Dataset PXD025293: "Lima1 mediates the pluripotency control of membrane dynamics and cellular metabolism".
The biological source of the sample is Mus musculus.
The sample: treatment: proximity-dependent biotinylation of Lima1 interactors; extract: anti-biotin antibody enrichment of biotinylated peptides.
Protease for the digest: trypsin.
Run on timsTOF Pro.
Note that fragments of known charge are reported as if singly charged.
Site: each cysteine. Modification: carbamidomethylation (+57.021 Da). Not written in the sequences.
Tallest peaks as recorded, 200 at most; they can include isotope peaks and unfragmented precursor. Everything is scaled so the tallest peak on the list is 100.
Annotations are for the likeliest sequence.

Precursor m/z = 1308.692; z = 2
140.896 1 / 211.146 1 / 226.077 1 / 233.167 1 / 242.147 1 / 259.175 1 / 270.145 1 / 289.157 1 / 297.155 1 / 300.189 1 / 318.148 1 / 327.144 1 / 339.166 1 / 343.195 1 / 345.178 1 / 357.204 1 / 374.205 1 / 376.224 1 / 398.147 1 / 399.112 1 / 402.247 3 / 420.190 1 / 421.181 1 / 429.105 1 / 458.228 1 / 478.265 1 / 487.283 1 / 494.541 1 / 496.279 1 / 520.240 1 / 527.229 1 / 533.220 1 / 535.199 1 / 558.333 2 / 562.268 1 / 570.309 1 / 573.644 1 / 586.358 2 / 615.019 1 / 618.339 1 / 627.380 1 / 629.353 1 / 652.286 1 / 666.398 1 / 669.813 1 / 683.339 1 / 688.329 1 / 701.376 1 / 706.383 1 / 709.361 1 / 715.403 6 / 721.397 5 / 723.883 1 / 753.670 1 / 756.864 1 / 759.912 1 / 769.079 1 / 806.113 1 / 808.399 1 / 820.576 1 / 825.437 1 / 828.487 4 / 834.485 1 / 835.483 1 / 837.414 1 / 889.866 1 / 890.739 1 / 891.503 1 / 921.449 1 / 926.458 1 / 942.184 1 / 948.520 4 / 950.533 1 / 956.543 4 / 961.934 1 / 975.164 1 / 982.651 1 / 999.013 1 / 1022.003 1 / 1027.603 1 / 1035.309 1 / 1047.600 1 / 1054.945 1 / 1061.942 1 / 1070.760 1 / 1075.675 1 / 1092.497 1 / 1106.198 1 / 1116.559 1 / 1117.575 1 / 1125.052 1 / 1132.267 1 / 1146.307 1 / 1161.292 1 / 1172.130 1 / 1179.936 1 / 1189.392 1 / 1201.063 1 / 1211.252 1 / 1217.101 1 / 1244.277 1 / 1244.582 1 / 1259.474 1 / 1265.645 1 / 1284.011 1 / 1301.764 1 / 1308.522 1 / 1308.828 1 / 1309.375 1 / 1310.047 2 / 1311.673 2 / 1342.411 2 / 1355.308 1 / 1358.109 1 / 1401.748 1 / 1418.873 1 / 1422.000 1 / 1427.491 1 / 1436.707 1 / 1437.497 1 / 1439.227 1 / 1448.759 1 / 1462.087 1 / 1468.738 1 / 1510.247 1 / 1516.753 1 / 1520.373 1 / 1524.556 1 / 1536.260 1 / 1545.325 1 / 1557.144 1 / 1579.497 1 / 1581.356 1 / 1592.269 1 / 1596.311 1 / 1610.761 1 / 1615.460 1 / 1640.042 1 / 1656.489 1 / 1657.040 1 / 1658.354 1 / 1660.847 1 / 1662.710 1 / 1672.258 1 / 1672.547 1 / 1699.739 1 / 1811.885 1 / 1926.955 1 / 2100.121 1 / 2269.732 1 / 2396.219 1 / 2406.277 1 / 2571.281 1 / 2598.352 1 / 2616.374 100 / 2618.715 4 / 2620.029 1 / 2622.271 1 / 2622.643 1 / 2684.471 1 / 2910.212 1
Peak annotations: 289.157 (y2+), 402.247 (y3+), 558.333 (y5+), 721.397 (y6+), 834.485 (y7+), 891.503 (y8+), 948.520 (y9+), 1047.600 (y10+), 1660.847 (y15+), 211.146 (b2+), 374.205 (b3+), 487.283 (b4+), 586.358 (b5+), 715.403 (b6+), 828.487 (b7+), 956.543 (b8+), 1116.559 (b9+), 629.353 (y12-NH3++), 2616.374 (precursor+), 835.483 (y7+ 13C)
Putative peptide: PIYLVEIQCPEQVVGGIYGVLNR [strong]
Mods: only the fixed ones
Chemical formula: C119H190N30O34S
Calculated monoisotopic mass: 2615.3781 Da
Bonds covered: 16 of 22
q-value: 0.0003
Source protein: Elongation factor 2 (Eef2, P58252)
Residues: 743-765
Protein's organism: Mus musculus